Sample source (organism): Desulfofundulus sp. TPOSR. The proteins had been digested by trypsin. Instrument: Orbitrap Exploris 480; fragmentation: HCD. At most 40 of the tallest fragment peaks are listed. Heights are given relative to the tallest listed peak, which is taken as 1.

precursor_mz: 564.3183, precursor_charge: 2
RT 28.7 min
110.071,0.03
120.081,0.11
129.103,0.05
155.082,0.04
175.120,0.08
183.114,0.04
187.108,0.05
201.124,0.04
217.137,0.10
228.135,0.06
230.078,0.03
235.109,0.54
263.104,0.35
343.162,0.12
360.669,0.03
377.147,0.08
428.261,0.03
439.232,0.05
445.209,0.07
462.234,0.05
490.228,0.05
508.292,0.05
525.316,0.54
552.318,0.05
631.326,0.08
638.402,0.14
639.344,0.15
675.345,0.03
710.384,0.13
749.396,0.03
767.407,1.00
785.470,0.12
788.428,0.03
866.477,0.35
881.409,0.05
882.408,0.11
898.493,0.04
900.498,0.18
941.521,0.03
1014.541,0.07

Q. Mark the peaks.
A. {"Imm-F": 120.081, "y1": 175.120, "b2": 228.135, "b3": 343.162, "NDF internal": 377.147, "y4": 428.261, "a4": 462.234, "b4": 490.228, "y5-NH3": 508.292, "y5": 525.316, "y6": 638.402, "y7": 785.470, "y8": 900.498, "y9": 1014.541}

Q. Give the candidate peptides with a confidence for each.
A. INDFLPPGVR
Estimated probability: 0.99

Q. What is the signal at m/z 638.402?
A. The peak at m/z 638.402 is the ion y6, which here means the last 6 residues (LPPGVR), charge 1+.

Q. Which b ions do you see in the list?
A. b2, b3 and b4.

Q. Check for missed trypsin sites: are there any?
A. Missed sites: 0.

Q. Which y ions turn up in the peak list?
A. y1, y4, y5, y6, y7, y8 and y9.